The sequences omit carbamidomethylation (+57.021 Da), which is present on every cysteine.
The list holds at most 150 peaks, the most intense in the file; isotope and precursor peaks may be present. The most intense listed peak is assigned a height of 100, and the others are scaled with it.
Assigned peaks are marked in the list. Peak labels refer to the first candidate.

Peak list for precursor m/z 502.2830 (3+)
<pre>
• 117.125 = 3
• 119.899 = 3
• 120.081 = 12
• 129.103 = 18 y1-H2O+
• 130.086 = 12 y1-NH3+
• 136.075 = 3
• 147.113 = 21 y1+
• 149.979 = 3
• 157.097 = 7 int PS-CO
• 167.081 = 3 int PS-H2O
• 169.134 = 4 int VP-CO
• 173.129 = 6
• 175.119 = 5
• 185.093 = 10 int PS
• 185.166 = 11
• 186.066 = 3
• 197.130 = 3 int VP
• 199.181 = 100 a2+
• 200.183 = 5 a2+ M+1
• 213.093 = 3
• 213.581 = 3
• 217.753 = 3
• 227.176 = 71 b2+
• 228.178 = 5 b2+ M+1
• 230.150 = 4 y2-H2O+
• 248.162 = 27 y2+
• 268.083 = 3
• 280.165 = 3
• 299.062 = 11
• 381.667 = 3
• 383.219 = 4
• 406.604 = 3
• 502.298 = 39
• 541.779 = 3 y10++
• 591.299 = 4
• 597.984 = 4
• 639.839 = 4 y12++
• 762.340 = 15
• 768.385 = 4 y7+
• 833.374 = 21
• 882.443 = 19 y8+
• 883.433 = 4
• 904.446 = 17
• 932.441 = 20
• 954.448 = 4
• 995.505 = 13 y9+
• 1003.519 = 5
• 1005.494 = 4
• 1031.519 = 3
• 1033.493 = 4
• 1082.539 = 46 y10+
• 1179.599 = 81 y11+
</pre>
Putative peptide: LLVPSINVNDAVTK with a sodium ion in place of a proton (+21.982 Da) (unlocalised)
ID confidence: 90%
Protein's organism: Verticillium dahliae
Measured neutral mass: 1503.827 Da

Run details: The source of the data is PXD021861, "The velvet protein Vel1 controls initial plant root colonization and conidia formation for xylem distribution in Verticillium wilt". The biological material was derived from Verticillium dahliae JR2. The sample: strain: JR2; material: mycelium; medium: potato dextrose medium; time: 72 h growth; extract: GFP-Trap affinity pull-down. The digestion used trypsin. What were the spectra measured on? Q Exactive HF. Fragments with a clear isotope pattern were recalculated as singly charged ions.